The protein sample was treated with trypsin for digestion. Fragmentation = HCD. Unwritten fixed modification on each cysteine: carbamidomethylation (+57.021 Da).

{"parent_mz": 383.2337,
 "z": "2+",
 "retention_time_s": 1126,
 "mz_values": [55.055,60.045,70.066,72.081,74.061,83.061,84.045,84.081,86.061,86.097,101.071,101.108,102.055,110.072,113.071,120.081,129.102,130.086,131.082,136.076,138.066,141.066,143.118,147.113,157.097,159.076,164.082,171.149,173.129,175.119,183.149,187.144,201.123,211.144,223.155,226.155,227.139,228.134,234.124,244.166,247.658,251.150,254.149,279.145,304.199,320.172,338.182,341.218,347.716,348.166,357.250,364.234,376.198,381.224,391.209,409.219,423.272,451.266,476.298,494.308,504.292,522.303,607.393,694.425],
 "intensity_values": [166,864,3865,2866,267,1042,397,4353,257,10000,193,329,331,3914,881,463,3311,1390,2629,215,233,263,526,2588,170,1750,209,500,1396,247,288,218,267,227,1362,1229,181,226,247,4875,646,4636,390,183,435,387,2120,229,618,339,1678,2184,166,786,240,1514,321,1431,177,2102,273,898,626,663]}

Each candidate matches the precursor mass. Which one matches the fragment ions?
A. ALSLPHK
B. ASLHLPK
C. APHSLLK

Choice B, ASLHLPK.

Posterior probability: 99%
Identified fragments: [(86.097, "L/I immonium"), (244.166, "y2"), (251.150, "LH internal"), (84.081, "K-NH3 immonium"), (110.072, "H immonium"), (70.066, "P immonium"), (129.102, "y1-H2O"), (131.082, "a2"), (147.113, "y1"), (364.234, "LHL internal"), (338.182, "SLH internal"), (494.308, "y4"), (159.076, "b2"), (357.250, "y3"), (409.219, "b4"), (451.266, "SLHL internal"), (173.129, "SL-CO internal"), (130.086, "y1-NH3"), (223.155, "LH-CO internal"), (226.155, "y2-H2O"), (522.303, "b5"), (60.045, "S immonium"), (381.224, "a4"), (694.425, "y6"), (247.658, "y4++"), (607.393, "y5"), (347.716, "y6++"), (304.199, "y5++"), (254.149, "b3-H2O"), (320.172, "SLH-H2O internal"), (101.108, "K immonium"), (183.149, "LP-CO internal"), (504.292, "b5-H2O"), (201.123, "SL internal"), (141.066, "b2-H2O"), (391.209, "b4-H2O"), (211.144, "LP internal"), (227.139, "y2-NH3"), (476.298, "y4-H2O")]